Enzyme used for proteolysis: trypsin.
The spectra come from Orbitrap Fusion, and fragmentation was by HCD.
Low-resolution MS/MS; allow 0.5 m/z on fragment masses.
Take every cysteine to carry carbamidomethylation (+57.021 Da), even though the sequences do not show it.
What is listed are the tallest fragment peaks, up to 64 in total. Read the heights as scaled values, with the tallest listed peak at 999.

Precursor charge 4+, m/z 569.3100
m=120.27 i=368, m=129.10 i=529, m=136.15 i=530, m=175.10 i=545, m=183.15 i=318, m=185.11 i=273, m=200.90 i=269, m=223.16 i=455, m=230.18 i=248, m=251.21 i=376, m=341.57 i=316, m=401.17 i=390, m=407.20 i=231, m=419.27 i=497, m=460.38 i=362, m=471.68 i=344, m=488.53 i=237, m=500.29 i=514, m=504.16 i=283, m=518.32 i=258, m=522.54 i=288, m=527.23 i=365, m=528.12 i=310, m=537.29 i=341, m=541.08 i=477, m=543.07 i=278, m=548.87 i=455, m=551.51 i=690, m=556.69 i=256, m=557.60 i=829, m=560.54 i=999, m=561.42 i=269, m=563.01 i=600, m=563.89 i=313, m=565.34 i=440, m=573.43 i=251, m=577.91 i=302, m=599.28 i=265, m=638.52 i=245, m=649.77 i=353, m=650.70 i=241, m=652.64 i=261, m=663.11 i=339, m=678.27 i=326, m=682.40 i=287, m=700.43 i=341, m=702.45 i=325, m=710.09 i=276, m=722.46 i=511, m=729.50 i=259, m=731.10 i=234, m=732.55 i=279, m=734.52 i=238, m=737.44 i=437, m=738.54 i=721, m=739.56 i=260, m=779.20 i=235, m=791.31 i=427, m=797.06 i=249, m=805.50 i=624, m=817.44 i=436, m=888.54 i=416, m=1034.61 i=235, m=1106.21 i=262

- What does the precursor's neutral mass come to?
  With 1.00728 as the proton mass, (m/z − 1.00728) × 4 = 2273.211 Da.

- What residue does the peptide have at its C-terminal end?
  Arginine [R].

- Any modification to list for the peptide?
  No reportable modification.

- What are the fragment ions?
  175.10 y1
401.17 y3
500.29 y4
734.52 y6
460.38 y8++
1034.61 y9
638.52 y11++
738.54 y13++
136.15 b2++
599.28 b5
700.43 b6
678.27 b12++
471.68 b13+++
729.50 y13-H2O++
682.40 b6-H2O
129.10 a1
200.90 b3++ or y3++
120.27 immonium F

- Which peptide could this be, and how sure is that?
  RNEAQTVAEKLDGQSFVLIR
P(correct): 0.99

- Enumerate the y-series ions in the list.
  y1, y3, y4, y6, y8, y9, y11 and y13.

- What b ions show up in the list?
  b2, b5, b6, b12 and b13.

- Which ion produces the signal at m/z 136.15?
  That's b2++ at m/z 136.15, in other words the first 2 residues (RN), charge 2+.